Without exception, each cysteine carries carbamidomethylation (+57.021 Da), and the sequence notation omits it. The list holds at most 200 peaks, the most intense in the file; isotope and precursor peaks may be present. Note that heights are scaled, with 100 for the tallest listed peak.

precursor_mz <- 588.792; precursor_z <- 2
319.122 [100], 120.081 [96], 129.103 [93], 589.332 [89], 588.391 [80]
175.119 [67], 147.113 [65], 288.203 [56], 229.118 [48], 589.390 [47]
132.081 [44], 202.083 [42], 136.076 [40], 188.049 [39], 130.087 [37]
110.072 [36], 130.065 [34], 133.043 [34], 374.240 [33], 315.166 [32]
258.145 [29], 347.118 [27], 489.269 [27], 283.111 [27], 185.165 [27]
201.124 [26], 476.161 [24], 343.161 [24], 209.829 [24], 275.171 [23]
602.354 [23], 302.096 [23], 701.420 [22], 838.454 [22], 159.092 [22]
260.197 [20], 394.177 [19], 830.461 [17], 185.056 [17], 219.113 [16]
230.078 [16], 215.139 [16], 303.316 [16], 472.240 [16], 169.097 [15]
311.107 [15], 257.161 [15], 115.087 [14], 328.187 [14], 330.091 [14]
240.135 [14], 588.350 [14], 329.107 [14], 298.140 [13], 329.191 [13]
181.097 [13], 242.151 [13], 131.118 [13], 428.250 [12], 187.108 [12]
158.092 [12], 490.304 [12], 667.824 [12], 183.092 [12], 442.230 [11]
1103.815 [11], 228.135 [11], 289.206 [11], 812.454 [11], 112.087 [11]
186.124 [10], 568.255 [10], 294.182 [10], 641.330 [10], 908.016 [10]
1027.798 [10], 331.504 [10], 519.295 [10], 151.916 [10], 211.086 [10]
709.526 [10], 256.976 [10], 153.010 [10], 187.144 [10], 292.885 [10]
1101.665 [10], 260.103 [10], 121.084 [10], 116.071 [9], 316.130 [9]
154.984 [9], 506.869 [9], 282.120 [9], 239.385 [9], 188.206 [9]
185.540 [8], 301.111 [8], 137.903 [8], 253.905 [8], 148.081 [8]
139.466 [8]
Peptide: CWEVIDNIK (99%)
Formula: C52H81N13O16S
Cleavages seen: 7 of 8
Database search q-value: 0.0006
Protein match: FSD1-like protein (Fsd1l, Q8BYN5)
Location: 218-226
Species: Mus musculus
Stretches of unproven order: C1-W2
Fragment matches: 319.12 -> a2, 129.10 -> y1-H2O, 147.11 -> y1, 130.09 -> y1-NH3, 133.04 -> a1, 374.24 -> y3, 347.12 -> b2, 489.27 -> y4, 476.16 -> b3, 343.16 -> internal IDN, 602.35 -> y5, 701.42 -> y6, 159.09 -> imm W, 260.20 -> y2, 830.46 -> y7, 472.24 -> y4-NH3, 328.19 -> internal VID, 329.11 -> b2-H2O, 442.23 -> internal VIDN, 812.45 -> y7-H2O

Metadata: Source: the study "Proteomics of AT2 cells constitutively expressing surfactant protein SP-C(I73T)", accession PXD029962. This one is from Mus musculus. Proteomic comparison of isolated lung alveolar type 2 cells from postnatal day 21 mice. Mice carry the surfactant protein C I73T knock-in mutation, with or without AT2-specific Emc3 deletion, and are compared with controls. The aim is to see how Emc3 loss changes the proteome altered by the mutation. Conditions of this sample: strain: C57BL/6J; material: isolated lung alveolar type 2 cells; genotype: wild type (WT/CreERT). Digestion protease: trypsin. Instrument used: Q Exactive HF. Fragmentation used: HCD.